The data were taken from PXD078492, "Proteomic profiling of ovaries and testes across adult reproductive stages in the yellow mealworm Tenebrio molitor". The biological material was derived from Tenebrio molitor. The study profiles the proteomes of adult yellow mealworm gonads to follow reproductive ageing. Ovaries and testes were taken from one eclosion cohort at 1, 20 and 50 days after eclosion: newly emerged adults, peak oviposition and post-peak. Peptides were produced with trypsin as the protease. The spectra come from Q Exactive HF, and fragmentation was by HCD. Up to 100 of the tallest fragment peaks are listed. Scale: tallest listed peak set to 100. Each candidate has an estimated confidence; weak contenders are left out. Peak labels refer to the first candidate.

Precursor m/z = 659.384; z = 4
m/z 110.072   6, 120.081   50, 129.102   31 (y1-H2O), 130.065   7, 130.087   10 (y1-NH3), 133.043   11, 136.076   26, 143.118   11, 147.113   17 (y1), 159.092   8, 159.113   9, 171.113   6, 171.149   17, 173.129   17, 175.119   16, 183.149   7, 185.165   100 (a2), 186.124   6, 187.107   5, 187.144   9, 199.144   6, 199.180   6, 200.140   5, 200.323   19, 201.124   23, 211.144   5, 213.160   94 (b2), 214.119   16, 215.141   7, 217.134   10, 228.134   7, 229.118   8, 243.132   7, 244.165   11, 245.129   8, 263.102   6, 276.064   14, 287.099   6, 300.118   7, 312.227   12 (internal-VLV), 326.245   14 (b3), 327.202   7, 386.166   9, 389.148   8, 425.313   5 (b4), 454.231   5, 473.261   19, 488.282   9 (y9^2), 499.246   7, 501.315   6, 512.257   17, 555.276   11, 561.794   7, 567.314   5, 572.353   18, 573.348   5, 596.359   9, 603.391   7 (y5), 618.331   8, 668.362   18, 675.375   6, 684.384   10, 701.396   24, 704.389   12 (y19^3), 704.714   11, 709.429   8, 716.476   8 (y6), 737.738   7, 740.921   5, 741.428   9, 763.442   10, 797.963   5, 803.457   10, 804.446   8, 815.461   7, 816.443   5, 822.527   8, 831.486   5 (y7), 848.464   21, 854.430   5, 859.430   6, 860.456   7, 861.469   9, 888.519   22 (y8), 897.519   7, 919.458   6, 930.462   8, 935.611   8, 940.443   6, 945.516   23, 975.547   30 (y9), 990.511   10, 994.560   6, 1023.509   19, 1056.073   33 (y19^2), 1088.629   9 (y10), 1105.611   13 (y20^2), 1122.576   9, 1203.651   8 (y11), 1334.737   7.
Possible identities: {"LVLVVPDRPEISLDLSGDLSQLKK": "99%"}
Theoretical neutral mass: 2633.5004 Da; Intensity explained: 34%; Backbone bonds with an ion: 12 of 23; Protein: Rho GDP-dissociation inhibitor 3 (GEV33_007427, A0A8J6HAT9); Location: 72-95; Order not fixed by the main ion series: L1-V2, P6-L13, S20-K23
Likely co-fragmented peptide: TPVEQIFDTPFEAQVVR/3 at m/z 659.34, with y1 175.119, y4 501.315, b5 555.276, y5 572.353, b6 668.362, y6 701.396, y7 848.464, b8 930.462, y8 945.516